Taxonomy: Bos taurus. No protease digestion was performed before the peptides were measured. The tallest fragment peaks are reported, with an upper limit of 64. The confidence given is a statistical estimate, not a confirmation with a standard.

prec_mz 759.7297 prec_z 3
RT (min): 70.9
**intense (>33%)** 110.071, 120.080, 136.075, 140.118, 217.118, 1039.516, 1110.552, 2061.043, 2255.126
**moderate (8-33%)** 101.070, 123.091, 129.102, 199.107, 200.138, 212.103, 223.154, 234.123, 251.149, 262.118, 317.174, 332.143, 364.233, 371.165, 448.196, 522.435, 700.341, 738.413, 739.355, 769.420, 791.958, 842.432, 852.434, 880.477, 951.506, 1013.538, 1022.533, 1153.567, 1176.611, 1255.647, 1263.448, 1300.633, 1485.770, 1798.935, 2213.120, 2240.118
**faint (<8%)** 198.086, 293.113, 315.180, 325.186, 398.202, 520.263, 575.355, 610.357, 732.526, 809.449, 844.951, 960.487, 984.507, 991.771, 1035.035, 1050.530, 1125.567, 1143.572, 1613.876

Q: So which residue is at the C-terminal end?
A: T, threonine.

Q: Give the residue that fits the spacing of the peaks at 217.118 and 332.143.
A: Difference 115.025, in line with aspartate (D) (residue mass 115.027).

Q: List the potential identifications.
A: NFWKYLVAPDGKVIGAWDPT (prob. 99%)

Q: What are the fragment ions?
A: 217.118 [y_2]; 120.080 [imm(F)]; 2061.043 [b_18]; 136.075 [imm(Y)]; 852.434 [b_6]; 951.506 [b_7]; 1022.533 [b_8]; 448.196 [b_3]; 739.355 [b_5]; 332.143 [y_3]; 234.123 [a_2]; 842.432 [y_16-H2O^2+]; 262.118 [b_2]; 199.107 [y_2-H2O]; 880.477 [b_16^2+]; 610.357 [int PDGKVI]; 844.951 [b_15^2+]; 1613.876 [b_14-H2O]; 398.202 [int PDGK]; 315.180 [int WK]

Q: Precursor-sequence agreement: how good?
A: The error is +1.9 ppm, given a calculated m/z of 759.7283.

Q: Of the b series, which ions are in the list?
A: b2, b3, b5, b6, b7, b8, b15, b16 and b18.

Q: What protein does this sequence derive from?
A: Glutathione peroxidase 7 (GPX7, A6QLY2), residues 142 to 161.